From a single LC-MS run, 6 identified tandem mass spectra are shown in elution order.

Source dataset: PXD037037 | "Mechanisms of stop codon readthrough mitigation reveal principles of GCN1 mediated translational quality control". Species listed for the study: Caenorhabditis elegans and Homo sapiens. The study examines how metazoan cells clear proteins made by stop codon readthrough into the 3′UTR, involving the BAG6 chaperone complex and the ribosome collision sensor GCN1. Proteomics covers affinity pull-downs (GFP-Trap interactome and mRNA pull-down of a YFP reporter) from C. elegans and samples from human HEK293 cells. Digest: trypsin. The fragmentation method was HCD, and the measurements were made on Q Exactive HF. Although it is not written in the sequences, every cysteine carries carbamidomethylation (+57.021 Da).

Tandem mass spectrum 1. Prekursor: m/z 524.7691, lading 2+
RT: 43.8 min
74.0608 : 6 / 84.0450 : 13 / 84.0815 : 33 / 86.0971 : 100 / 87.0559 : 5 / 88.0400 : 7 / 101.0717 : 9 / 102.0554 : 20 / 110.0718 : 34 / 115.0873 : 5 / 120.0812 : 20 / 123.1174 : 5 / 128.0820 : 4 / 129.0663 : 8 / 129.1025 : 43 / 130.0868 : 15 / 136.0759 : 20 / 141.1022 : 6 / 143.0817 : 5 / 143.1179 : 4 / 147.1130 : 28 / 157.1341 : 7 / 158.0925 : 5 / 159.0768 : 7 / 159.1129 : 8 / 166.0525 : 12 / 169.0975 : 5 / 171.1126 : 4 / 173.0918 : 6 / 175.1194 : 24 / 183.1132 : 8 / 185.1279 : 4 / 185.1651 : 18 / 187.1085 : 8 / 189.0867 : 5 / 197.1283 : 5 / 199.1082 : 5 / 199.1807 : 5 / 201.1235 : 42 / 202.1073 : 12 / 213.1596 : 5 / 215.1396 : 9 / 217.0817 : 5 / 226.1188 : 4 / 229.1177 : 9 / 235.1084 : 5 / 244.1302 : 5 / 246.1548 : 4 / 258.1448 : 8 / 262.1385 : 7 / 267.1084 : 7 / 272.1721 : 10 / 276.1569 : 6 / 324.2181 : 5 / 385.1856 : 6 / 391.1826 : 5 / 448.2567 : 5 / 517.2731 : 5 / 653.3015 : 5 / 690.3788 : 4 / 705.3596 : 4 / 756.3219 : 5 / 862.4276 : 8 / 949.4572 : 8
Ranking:
1. VSGDELSVSR, high, 99%
Formula: C42H73N13O18
Calculated monoisotopic mass: 1047.5197 Da
Precursor mass error: +3.8 ppm
Intensity explained: 31%
Bonds covered: 6 of 9
Protein's organism: Caenorhabditis elegans
Peak assignments: 86.0971: immonium L/I; 175.1194: y1; 102.0554: immonium E; 84.0450: immonium E-H2O; 159.1129: a2; 187.1085: b2; 949.4572: y9; 862.4276: y8; 88.0400: immonium D; 169.0975: b2-H2O; 244.1302: b3; 448.2567: y4; 158.0925: y1-NH3; 226.1188: b3-H2O; 690.3788: y6

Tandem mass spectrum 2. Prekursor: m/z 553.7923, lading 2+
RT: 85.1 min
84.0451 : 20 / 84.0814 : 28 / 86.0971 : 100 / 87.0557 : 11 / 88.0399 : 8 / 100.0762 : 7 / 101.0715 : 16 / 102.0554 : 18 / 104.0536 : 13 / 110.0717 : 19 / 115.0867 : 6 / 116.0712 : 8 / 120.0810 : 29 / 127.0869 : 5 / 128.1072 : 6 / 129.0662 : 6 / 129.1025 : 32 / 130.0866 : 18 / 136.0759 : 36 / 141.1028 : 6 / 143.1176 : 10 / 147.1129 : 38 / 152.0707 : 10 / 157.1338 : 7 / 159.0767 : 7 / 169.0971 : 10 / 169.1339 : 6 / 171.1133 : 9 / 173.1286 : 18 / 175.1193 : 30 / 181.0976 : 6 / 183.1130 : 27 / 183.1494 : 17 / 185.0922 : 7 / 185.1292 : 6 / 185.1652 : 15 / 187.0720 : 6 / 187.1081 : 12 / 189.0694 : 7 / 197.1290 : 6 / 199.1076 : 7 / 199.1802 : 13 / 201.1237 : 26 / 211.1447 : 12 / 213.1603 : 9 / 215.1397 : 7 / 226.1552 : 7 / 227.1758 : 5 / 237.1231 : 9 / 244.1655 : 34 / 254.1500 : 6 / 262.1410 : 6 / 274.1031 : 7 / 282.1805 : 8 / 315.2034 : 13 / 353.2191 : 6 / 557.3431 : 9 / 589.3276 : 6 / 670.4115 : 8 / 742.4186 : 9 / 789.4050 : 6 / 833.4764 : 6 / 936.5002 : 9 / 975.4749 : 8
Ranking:
1. GDTYELLAPK, high, 99%
Formula: C50H79N11O17
Calculated monoisotopic mass: 1105.5655 Da
Precursor mass error: +4.1 ppm
Intensity explained: 43%
Bonds covered: 5 of 9
Protein's organism: Caenorhabditis elegans
Peak assignments: 86.0971: immonium L/I; 147.1129: y1; 136.0759: immonium Y; 244.1655: y2; 129.1025: y1-H2O; 84.0814: immonium K-NH3; 84.0451: immonium E-H2O; 130.0866: y1-NH3; 102.0554: immonium E; 315.2034: y3; 88.0399: immonium D; 670.4115: y6; 282.1805: int. LAP; 226.1552: y2-H2O; 274.1031: b3; 833.4764: y7

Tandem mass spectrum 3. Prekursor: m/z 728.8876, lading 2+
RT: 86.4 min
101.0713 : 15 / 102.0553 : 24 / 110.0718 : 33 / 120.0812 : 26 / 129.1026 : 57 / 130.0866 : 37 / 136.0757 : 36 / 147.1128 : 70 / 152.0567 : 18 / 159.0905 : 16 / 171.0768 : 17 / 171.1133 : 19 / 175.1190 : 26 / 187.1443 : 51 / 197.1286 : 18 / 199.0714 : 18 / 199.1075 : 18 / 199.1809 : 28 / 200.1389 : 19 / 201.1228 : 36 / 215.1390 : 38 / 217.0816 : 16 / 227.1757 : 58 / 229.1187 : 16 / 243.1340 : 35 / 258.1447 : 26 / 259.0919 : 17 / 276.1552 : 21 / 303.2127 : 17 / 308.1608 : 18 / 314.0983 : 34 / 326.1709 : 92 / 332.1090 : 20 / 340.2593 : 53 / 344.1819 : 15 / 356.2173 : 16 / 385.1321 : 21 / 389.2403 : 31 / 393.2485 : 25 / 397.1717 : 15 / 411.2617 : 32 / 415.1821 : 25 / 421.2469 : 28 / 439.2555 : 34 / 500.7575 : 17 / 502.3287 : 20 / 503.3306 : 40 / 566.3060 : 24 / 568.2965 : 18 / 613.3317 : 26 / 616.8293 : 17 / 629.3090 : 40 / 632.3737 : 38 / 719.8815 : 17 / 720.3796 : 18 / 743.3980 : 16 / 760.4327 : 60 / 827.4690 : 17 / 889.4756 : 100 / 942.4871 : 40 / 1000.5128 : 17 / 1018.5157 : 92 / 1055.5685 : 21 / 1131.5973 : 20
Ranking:
1. (pyro)-QLTLEEQESLRK, high, 99%
Formula: C62H105N17O23
Calculated monoisotopic mass: 1455.7569 Da
Precursor mass error: +2.6 ppm
Intensity explained: 58%
Bonds covered: 9 of 11
Protein's organism: Caenorhabditis elegans
Peak assignments: 889.4756: y7; 326.1709: b3; 1018.5157: y8; 147.1128: y1; 760.4327: y6; 129.1026: y1-H2O; 187.1443: int. LT-CO; 503.3306: y4; 215.1390: int. LT; 632.3737: y5; 130.0866: y1-NH3; 201.1228: int. SL; 243.1340: int. LE; 439.2555: b4; 411.2617: a4; 421.2469: b4-H2O; 102.0553: immonium E; 566.3060: y9 2+; 1131.5973: y9; 720.3796: precursor-NH3 2+; 197.1286: a2; 568.2965: b5; 308.1608: b3-H2O; 259.0919: int. EE; 719.8815: precursor-H2O 2+; 500.7575: y8-H2O 2+; 1000.5128: y8-H2O; 616.8293: y10 2+; 303.2127: y2; 743.3980: y6-NH3; 344.1819: int. TLE; 101.0713: immonium Q
Likely interfering peptide: ESDALDTLHDTIK, 2+, precursor 729.36. Ions: 217.0816: b2; 332.1090: b3; 613.3317: y5; 942.4871: y8; 1055.5685: y9

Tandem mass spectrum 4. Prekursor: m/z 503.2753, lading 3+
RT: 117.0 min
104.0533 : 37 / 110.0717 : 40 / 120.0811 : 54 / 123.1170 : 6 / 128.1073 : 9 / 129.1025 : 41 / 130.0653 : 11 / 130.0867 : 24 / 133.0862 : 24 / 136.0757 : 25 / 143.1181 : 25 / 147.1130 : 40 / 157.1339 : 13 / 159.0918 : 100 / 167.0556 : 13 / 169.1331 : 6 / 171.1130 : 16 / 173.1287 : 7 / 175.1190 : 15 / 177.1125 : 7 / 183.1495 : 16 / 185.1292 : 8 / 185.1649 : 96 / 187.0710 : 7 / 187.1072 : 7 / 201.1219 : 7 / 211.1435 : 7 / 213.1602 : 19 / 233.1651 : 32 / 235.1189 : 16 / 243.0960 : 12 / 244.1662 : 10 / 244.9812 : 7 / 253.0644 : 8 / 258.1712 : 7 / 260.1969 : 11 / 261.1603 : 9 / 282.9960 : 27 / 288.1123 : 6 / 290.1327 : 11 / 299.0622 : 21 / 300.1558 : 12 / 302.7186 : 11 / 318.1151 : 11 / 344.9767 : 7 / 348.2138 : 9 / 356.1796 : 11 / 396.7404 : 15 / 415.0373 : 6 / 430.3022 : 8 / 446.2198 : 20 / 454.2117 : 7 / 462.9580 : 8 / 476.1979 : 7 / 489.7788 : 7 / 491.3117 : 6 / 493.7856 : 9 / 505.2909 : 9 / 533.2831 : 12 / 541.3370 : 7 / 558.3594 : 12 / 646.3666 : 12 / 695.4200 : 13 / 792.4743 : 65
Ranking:
1. VIADMWPHQGILK, high, 99%
Formula: C70H110N18O17S
Calculated monoisotopic mass: 1506.8017 Da
Precursor mass error: +1.6 ppm
Intensity explained: 58%
Bonds covered: 8 of 12
Protein's organism: Caenorhabditis elegans
Peak assignments: 159.0918: immonium W; 185.1649: a2; 792.4743: y7; 129.1025: y1-H2O; 147.1130: y1; 110.0717: immonium H; 104.0533: immonium M; 143.1181: int. GI-CO; 130.0867: y1-NH3; 213.1602: b2; 171.1130: int. GI; 235.1189: int. PH; 396.7404: y7 2+; 157.1339: int. IA-CO; 695.4200: y6; 533.2831: int. PHQGI; 558.3594: y5; 646.3666: int. PHQGIL; 300.1558: int. IAD; 260.1969: y2; 348.2138: y6 2+; 185.1292: int. IA; 430.3022: y4; 489.7788: y8 2+; 541.3370: y5-NH3; 187.0710: int. AD

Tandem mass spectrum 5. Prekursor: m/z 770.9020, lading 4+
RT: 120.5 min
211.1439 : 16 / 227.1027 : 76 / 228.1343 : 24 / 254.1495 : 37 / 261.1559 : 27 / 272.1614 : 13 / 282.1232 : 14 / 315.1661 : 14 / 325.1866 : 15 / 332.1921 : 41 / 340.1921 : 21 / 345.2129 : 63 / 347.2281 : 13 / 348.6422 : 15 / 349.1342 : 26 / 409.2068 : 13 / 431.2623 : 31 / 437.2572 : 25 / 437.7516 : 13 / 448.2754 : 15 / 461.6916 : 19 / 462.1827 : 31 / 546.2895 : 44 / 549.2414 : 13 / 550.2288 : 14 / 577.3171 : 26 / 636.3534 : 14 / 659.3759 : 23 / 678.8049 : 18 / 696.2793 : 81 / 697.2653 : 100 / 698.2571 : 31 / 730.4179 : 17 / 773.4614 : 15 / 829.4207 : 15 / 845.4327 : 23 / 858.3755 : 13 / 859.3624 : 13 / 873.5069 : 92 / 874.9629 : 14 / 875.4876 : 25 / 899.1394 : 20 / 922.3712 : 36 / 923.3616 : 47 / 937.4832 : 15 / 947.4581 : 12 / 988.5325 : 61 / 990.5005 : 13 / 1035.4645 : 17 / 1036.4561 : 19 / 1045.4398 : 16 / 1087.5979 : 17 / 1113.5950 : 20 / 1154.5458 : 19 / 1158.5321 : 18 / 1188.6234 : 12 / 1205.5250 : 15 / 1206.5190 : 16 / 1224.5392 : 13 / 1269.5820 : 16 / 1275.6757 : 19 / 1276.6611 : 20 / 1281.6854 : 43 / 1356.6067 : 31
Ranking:
1. ASINPLNNELEHPNQKPAPDQPFALPTK, fairly high, 90%
Formula: C137H214N38O43
Calculated monoisotopic mass: 3079.5727 Da
Precursor mass error: +2.0 ppm
Intensity explained: 15%
Bonds covered: 7 of 27
Protein's organism: Caenorhabditis elegans
Peak assignments: 345.2129: y3; 1281.6854: y12; 254.1495: b3-H2O; 659.3759: y6-NH3; 899.1394: y24 3+; 1113.5950: y10; 773.4614: y7; 874.9629: y16 2+; 272.1614: b3
Likely interfering peptide: RDNYM(ox)PEISTVDPSQLTSIK, 3+, precursor 770.72. Ions: 347.2281: y3; 448.2754: y4; 549.2414: b4; 696.2793: b5; 873.5069: y8; 922.3712: b7; 988.5325: y9; 1035.4645: b8; 1087.5979: y10; 1275.6757: y12

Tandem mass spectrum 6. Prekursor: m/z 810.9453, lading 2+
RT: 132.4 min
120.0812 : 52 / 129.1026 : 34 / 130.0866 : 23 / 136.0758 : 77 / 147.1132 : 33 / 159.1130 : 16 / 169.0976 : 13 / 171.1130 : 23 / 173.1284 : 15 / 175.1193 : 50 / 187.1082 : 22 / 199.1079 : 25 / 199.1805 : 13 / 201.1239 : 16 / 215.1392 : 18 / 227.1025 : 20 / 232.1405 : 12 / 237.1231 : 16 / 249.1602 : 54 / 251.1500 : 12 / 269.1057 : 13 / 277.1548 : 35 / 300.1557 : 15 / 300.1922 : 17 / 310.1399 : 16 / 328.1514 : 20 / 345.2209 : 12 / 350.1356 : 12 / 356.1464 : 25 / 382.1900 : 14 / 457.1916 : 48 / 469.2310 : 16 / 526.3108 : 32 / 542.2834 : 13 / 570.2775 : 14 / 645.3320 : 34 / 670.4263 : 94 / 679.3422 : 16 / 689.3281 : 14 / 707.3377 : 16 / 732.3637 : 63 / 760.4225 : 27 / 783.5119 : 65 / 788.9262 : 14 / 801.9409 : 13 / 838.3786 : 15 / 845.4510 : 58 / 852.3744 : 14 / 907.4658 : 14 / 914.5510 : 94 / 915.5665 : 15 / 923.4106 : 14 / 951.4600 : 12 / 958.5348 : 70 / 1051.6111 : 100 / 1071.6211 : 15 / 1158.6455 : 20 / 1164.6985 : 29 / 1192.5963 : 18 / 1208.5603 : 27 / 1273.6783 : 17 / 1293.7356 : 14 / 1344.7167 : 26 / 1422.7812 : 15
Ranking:
1. TPEELHMLPAITLR, high, 99%
Formula: C72H121N19O21S
Calculated monoisotopic mass: 1619.8705 Da
Precursor mass error: +3.4 ppm
Intensity explained: 51%
Bonds covered: 9 of 13
Protein's organism: Caenorhabditis elegans
Peak assignments: 1051.6111: y9; 914.5510: y8; 670.4263: y6; 783.5119: y7; 175.1193: y1; 457.1916: b4; 526.3108: y9 2+; 1164.6985: y10; 760.4225: y13 2+; 199.1079: b2; 356.1464: int. PEE; 171.1130: a2; 227.1025: int. PE; 328.1514: b3; 215.1392: int. IT; 310.1399: b3-H2O; 707.3377: b6; 469.2310: int. PEEL; 679.3422: a6; 838.3786: b7; 300.1557: a3; 1422.7812: y12; 689.3281: b6-H2O; 570.2775: b5; 1293.7356: y11; 382.1900: int. LHM; 542.2834: a5; 169.0976: int. PA; 801.9409: precursor-H2O 2+; 269.1057: int. HM; 251.1500: int. LH; 951.4600: b8